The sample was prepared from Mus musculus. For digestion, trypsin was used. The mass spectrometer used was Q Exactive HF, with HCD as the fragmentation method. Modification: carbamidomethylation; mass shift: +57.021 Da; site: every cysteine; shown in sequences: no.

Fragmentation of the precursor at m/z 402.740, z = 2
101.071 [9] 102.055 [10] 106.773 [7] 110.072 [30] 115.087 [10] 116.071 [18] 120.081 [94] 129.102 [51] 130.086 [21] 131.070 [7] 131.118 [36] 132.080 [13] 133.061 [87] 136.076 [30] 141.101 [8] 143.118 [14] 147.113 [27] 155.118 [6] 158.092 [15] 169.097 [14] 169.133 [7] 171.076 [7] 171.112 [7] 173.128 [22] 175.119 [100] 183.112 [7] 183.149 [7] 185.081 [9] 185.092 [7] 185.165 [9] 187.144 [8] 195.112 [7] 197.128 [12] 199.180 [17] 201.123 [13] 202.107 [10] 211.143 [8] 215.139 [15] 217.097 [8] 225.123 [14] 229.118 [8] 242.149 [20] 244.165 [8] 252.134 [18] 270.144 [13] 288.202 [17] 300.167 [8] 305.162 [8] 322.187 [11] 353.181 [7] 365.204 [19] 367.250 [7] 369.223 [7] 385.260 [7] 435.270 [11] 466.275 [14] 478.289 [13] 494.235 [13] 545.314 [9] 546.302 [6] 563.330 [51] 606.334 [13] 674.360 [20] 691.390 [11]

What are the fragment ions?
175.119 y1, 322.187 y2, 563.330 y5, 691.390 y6, 242.149 b2, 158.092 y1-NH3, 305.162 y2-NH3, 546.302 y5-NH3, 674.360 y6-NH3, 225.123 b2-NH3, 101.071 immonium Q, 120.081 immonium F

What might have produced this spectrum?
{"LQALGFR": "90%"}

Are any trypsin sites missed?
No.

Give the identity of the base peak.
m/z 175.119: y1, the last residue (R), charge 1+.

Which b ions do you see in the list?
b2.